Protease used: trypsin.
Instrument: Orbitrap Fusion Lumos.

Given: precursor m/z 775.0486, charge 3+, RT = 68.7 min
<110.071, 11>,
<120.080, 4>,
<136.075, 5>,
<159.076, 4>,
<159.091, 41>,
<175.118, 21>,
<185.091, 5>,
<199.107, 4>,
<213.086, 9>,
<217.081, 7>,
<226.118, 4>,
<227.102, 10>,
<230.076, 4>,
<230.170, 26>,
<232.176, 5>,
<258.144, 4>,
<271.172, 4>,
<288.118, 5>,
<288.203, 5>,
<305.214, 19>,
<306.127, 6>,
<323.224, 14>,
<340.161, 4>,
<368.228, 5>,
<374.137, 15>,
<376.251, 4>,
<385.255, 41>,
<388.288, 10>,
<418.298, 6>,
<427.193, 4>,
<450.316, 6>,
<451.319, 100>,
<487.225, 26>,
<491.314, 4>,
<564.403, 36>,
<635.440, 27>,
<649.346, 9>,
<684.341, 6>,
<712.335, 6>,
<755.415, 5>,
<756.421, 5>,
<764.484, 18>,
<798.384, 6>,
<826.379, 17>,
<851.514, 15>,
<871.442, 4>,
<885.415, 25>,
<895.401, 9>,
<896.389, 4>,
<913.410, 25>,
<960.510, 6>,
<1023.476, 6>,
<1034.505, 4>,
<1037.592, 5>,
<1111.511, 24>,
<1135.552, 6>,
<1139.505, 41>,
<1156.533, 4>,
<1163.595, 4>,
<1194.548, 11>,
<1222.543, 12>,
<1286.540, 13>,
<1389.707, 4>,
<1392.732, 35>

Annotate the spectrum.
Imm-W 159.091, SP internal 185.091, PE-CO internal 199.107, SE internal 217.081, PGA internal 226.118, PE internal 227.102, b2 230.076, SEA internal 288.118, cleaved tag 305.214, PGAN internal 340.161, PEM[+15.9949] internal 374.137, PGANS internal 427.193, y1 451.319, b4 487.225, y2 564.403, y3 635.440, a7 684.341, b7 712.335, y4 764.484, a8 798.384, b8 826.379, y5 851.514, a9 885.415, b9-H2O 895.401, b9-NH3 896.389, b9 913.410, y6 1037.592, a11 1111.511, b11 1139.505, b12-CH4SO 1222.543, b12 1286.540

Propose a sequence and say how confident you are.
1) DNTRPGANSPEM[+15.9949]WSEAIK[+304.2071] | 98%

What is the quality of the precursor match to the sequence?
Compared with the calculated m/z (775.0484), the error amounts to +0.2 ppm.

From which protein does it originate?
ATP-dependent RNA helicase DDX1 (Ddx1, Q91VR5), residues 473 to 490.

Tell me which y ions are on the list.
y1, y2, y3, y4, y5 and y6.